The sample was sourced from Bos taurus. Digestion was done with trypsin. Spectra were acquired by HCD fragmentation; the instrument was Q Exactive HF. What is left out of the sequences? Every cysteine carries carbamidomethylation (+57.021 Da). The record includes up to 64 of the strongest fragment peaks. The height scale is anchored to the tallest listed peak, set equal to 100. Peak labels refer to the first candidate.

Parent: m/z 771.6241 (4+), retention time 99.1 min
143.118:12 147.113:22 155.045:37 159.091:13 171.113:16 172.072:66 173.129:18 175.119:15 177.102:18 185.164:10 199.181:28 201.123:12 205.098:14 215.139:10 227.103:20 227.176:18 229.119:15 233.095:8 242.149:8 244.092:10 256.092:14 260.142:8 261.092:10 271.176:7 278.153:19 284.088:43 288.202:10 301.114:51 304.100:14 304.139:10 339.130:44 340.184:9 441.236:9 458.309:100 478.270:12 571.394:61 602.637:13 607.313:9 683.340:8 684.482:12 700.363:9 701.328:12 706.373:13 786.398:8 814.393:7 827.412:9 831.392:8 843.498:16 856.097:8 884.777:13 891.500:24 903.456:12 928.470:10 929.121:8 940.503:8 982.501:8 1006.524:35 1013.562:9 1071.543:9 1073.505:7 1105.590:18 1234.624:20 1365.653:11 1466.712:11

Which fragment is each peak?
y1 147.113; y2 278.153; y4 478.270; y5 607.313; y6 706.373; y8 891.500; y9 1006.524; y10 1105.590; y11 1234.624; y12^2 683.340; y13 1466.712; y16^2 903.456; y16^3 602.637; y23^3 884.777; y24^3 928.470; b2 172.072; b3 301.114; y2-18 260.142; b2-17 155.045; b3-17 284.088; internal PEL 340.184; internal PELT 441.236

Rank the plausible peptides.
GNEMSEVLRDFPELTMEVDGKVESIMK
ID confidence: 0.99

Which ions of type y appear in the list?
y1, y2, y4, y5, y6, y8, y9, y10, y11, y12, y13, y16, y23 and y24.

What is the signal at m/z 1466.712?
That peak, m/z 1466.712, is y13: the last 13 residues (TMEVDGKVESIMK), charge 1+.

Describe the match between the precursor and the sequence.
The m/z should be 771.6238 in theory, so the error is +0.4 ppm.